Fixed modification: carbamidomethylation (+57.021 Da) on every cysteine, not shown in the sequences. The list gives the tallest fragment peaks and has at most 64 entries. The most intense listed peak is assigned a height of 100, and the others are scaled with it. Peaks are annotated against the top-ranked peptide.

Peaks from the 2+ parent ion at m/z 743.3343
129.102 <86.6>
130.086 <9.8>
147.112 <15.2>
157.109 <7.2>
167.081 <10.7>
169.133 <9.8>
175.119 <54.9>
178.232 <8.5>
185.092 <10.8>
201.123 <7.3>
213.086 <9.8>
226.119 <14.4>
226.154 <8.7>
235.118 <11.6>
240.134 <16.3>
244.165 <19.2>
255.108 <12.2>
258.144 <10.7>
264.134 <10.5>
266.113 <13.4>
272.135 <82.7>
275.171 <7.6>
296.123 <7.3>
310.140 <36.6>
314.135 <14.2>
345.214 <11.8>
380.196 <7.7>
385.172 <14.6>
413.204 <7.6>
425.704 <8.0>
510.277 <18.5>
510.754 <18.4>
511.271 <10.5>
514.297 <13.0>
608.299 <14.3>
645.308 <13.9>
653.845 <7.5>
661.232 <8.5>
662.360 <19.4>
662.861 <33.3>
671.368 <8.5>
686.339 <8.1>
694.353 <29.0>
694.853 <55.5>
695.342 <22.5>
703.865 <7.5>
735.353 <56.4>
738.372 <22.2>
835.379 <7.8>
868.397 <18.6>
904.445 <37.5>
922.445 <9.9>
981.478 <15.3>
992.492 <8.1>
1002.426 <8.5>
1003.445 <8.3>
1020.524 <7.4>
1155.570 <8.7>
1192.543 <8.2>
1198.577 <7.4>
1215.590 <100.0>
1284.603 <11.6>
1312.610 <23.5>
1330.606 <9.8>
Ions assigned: 175.12 = y1 +R, 510.28 = y4 +PTH, 738.37 = y6 +PM, 1002.43 = y8 +PS[Phospho], 413.20 = b4, 157.11 = y1-H2O, 904.45 = y8-H3PO4, 169.13 = a2, 694.35 = prec-H3PO4 2+
Interpretation: VPSEAPS[Phospho]PMPTHR (confidence 0.90)
PTMs: phosphorylation on S7 | Formula: C60H97N18O22PS | Theoretical neutral mass: 1484.6483 Da | Bond coverage: 5 of 12 | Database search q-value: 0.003 | From protein: Sodium-dependent neutral amino acid transporter SLC6A17 (Slc6a17, Q8BJI1) | Observed mass: 1484.654 Da | Stretches of unproven order: V1-E4, P6-S7, P8-M9, P10-H12
Looks chimeric with: RDPHLACVAYER/2 at m/z 743.87, with 272.14 = b2, 868.40 = y7, 981.48 = y8, 1215.59 = y10, 1312.61 = b11

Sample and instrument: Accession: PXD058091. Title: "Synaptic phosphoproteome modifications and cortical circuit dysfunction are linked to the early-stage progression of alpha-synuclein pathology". Sample from Mus musculus. The sample: strain: C57; material: sensorimotor cortex homogenate; treatment: monomeric alpha-synuclein (control); time: 3 months post-injection; extract: phosphopeptide enrichment (PolyMAC). Proteins were proteolysed with trypsin. Fragment spectra were generated by HCD and measured on Orbitrap Fusion Lumos.